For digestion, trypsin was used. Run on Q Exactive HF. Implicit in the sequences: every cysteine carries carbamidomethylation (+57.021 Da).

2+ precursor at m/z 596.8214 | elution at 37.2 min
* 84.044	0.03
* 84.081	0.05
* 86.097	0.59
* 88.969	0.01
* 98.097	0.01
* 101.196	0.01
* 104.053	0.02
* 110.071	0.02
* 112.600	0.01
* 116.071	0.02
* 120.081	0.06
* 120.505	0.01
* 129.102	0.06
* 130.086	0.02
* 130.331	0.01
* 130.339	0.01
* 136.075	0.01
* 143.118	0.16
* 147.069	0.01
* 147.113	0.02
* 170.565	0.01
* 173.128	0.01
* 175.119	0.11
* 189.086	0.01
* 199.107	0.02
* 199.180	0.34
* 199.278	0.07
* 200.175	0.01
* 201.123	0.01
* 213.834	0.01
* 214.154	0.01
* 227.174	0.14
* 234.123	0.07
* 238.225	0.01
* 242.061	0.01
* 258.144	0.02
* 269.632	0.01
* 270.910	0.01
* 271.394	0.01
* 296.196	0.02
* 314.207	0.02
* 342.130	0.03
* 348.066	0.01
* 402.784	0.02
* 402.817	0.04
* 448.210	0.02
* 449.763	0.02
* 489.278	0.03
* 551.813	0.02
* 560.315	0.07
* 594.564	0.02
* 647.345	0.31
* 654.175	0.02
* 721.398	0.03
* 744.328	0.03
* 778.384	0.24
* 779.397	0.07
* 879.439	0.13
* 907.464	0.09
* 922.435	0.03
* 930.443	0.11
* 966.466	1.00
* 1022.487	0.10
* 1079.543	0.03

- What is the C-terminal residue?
  Arginine, symbol R.

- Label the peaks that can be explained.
  175.119 [y1 +R], 489.278 [y4 +QSV], 560.315 [y5 +A], 647.345 [y6 +S], 778.384 [y7 +M], 879.439 [y8 +T], 966.466 [y9 +S], 1079.543 [y10 +L], 227.174 [b2 +LL], 314.207 [b3 +S], 296.196 [b3-H2O], 199.180 [a2], 173.128 [internal LS-CO], 189.086 [internal ST], 201.123 [internal LS], 84.044 [Q-NH3 immonium], 86.097 [L/I immonium], 104.053 [M immonium]

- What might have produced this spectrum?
  1. LLSTMSAQSVR (0.99)

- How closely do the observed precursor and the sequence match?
  Expected m/z 596.8214; deviation +0.1 ppm.